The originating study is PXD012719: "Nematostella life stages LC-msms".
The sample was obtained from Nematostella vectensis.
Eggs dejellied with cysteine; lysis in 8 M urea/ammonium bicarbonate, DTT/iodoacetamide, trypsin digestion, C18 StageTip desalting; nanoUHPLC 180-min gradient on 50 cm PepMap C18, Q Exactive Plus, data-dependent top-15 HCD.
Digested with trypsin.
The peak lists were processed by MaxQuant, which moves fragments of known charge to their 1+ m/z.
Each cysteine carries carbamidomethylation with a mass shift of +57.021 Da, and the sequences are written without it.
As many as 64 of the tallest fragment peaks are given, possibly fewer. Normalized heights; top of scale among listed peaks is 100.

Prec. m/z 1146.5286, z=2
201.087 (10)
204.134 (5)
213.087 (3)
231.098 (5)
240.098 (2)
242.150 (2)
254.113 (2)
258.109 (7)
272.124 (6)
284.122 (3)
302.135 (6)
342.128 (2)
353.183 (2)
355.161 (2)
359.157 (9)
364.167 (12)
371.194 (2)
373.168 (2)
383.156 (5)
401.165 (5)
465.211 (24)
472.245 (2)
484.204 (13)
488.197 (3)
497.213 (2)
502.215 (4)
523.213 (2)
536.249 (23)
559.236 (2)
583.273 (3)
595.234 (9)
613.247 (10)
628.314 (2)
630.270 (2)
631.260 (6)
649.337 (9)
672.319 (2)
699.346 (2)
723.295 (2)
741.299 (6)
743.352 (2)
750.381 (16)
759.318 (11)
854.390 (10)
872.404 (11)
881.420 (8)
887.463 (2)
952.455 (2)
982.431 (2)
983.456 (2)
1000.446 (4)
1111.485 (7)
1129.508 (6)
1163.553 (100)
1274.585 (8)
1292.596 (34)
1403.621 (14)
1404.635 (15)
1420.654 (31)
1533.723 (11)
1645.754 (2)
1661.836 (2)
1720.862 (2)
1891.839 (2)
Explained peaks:
- 204.134: y2
- 364.167: y3
- 465.211: y4
- 536.249: y5
- 649.337: y6
- 750.381: y7
- 881.420: y8
- 952.455: y9
- 1163.553: y11
- 1292.596: y12
- 1420.654: y13
- 1533.723: y14
- 201.087: b2
- 272.124: b3
- 401.165: b4
- 502.215: b5
- 631.260: b6
- 759.318: b7
- 872.404: b8
- 1000.446: b9
- 1129.508: b10
- 1274.585: y12-H2O
- 1403.621: y13-NH3
- 254.113: b3-H2O
- 383.156: b4-H2O
- 484.204: b5-H2O
- 613.247: b6-H2O
- 741.299: b7-H2O
- 854.390: b8-H2O
- 982.431: b9-H2O
- 1111.485: b10-H2O
- 373.168: a4
- 213.087: internal-ET-H2O
- 231.098: internal-ET
- 240.098: internal-EQ-H2O
- 242.150: internal-QI
- 258.109: internal-EQ
- 284.122: internal-AET-H2O
- 302.135: internal-AET
- 353.183: internal-EQI-H2O
- 355.161: internal-QEP
- 359.157: internal-TEQ
- 371.194: internal-EQI
- 488.197: internal-ETEQ
- 628.314: internal-PNAMTL
- 1404.635: y13-NH3 iso1
Proposed sequence: EAAETEQIQEPNAMTLATCGK
Certainty: very strong
Other candidates: nothing close
Mass error: +0.7 ppm
Share of listed intensity explained: 92%
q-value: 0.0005
Protein match: pyridoxal 5'-phosphate synthase (NEMVEDRAFT_v1g80869, A7RG83)
Species: Nematostella vectensis
Measured neutral mass: 2291.043 Da